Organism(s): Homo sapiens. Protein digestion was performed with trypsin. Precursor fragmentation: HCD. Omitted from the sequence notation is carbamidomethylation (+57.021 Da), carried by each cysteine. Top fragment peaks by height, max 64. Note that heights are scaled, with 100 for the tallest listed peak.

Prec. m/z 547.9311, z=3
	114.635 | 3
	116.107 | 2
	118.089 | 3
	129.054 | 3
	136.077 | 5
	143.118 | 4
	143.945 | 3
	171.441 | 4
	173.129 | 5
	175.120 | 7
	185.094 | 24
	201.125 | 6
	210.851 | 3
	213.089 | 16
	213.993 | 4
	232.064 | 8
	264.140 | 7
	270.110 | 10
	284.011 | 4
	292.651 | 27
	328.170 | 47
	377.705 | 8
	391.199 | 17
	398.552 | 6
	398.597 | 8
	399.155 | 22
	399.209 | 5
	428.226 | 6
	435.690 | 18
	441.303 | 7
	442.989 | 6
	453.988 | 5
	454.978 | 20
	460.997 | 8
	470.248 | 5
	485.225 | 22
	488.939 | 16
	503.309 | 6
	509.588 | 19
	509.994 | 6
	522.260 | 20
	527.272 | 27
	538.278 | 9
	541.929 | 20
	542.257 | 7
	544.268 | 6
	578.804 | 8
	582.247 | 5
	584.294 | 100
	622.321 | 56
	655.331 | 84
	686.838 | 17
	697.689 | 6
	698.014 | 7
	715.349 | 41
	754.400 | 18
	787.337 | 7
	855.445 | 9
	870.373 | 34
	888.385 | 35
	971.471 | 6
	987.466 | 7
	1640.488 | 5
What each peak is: y1 +R 175.120; y3 +SH 399.209; y4 +A 470.248; y5 +G 527.272; y5 2+ 264.140; y6 +G 584.294; y6 2+ 292.651; y7 +A 655.331; y7 2+ 328.170; y8 +V 754.400; y8 2+ 377.705; y9 +T 855.445; y9 2+ 428.226; y11 2+ +GM 522.260; y12 2+ +L 578.804; y13 2+ +S 622.321; y14 2+ +E 686.838; y15 2+ +G 715.349; y16 3+ +P 509.588; b2 +DP 213.089; b3 +G 270.110; b4 +E 399.155; b8 787.337; b9 +T 888.385; b10 +V 987.466; b9-H2O 870.373; a2 185.094; p-H2O 3+ 541.929; p-NH3 3+ 542.257; int. SL-CO 173.129; int. SL 201.125
What it could be:
1) DPGESLGMTVAGGASHR (prob. 99%)
Molecular formula: C66H108N22O25S | Matched intensity: 75% | Backbone bonds with an ion: 14 of 16 | Protein match: E3 ubiquitin-protein ligase LNX (LNX1, Q8TBB1) | Position in protein: 513-529 | Organism: Homo sapiens | Measured neutral mass: 1640.771 Da | Residues the ladder does not order: G7-M8, S15-H16